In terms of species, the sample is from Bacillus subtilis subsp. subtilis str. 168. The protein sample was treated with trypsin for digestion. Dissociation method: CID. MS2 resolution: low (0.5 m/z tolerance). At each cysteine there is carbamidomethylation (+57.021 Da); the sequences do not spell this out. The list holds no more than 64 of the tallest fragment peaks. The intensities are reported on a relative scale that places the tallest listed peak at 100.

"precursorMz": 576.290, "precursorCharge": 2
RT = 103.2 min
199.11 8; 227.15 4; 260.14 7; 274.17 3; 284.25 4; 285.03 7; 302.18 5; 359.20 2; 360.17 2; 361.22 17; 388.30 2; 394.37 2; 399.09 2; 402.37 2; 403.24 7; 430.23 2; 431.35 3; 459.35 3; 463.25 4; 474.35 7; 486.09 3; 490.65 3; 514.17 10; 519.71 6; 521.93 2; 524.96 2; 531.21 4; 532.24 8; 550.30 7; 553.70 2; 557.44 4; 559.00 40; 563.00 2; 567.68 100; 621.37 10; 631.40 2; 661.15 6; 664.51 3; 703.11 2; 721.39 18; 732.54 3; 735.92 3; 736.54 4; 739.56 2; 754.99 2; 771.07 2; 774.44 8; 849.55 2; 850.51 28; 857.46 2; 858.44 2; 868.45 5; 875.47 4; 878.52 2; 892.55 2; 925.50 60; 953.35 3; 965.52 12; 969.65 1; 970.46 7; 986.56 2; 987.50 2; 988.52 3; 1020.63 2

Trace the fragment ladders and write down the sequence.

The 2+ precursor at m/z 576.290 corresponds to a neutral mass of 1150.565 Da.

y ladder (C-terminus first), start = water + proton (19.018):
y2 260.14: +241.12 = a gap that may be K/Q + L/I (this step gives no order)
y3 361.22: +101.08 = T
y4 474.35: +113.13 = L/I
y5 621.37: +147.02 = F
y6 736.54: +115.17 = D
y7 850.51: +113.97 = N
y8 965.52: +115.01 = D
From the final y ion to the full peptide (MH+): 186.05 = W

b series (read from the N-terminus; start 1.007, a proton):
b2 302.18: +301.17 = a gap that may be D + W (this step gives no order)
b4 531.21: +229.03 = a gap that may be D + N, or K/Q + T (this step gives no order)

Putting the steps together: WDNDFLT<241.12>. This is not a full sequence. L stands for leucine or isoleucine, which have the same mass.

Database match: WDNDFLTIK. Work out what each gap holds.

IK weighs 241.179, for the gap of 241.12.
Peptide mass: 1150.566 Da (calculated).

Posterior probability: 99%
Fragment matches: 260.14 is y2, 274.17 is a2, 284.25 is b2-H2O, 302.18 is b2, 361.22 is y3, 399.09 is b3-NH3, 474.35 is y4, 514.17 is b4-NH3, 531.21 is b4, 567.68 is precursor-H2O^2+, 621.37 is y5, 661.15 is b5-NH3, 736.54 is y6, 850.51 is y7, 875.47 is b7-NH3, 965.52 is y8, 987.50 is b8-H2O, 988.52 is b8-NH3